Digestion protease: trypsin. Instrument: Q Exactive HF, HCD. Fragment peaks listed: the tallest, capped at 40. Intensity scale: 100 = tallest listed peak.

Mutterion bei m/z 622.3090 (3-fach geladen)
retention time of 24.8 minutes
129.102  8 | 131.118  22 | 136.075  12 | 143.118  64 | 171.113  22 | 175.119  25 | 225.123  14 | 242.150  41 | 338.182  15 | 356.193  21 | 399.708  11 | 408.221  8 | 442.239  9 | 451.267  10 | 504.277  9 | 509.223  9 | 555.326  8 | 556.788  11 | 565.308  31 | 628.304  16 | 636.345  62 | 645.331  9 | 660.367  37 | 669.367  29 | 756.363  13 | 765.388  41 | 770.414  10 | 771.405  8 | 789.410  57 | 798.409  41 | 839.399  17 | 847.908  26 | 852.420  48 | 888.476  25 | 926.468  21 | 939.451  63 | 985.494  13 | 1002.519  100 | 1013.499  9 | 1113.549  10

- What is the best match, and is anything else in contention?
  AVDRLNEQSSEANLYR, 0.99

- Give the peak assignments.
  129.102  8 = unassigned | 131.118  22 = unassigned | 136.075  12 = immonium Y | 143.118  64 = a2+ | 171.113  22 = b2+ | 175.119  25 = y1+ | 225.123  14 = unassigned | 242.150  41 = unassigned | 338.182  15 = y2+ | 356.193  21 = unassigned | 399.708  11 = b7++ | 408.221  8 = unassigned | 442.239  9 = b4+ | 451.267  10 = y3+ | 504.277  9 = unassigned | 509.223  9 = unassigned | 555.326  8 = b5+ | 556.788  11 = unassigned | 565.308  31 = y4+ | 628.304  16 = unassigned | 636.345  62 = y5+ | 645.331  9 = unassigned | 660.367  37 = unassigned | 669.367  29 = b6+ | 756.363  13 = unassigned | 765.388  41 = y6+ | 770.414  10 = a7+ | 771.405  8 = unassigned | 789.410  57 = unassigned | 798.409  41 = b7+ | 839.399  17 = y14-NH3++ | 847.908  26 = y14++ | 852.420  48 = y7+ | 888.476  25 = unassigned | 926.468  21 = b8+ | 939.451  63 = y8+ | 985.494  13 = unassigned | 1002.519  100 = unassigned | 1013.499  9 = b9+ | 1113.549  10 = unassigned

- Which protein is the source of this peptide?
  Protegrin-2 (NPG2, P32195), residues 41 to 56 (other genes whose proteins hold it: 43).

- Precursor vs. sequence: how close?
  The error is -1.2 ppm relative to the theoretical m/z of 622.3098.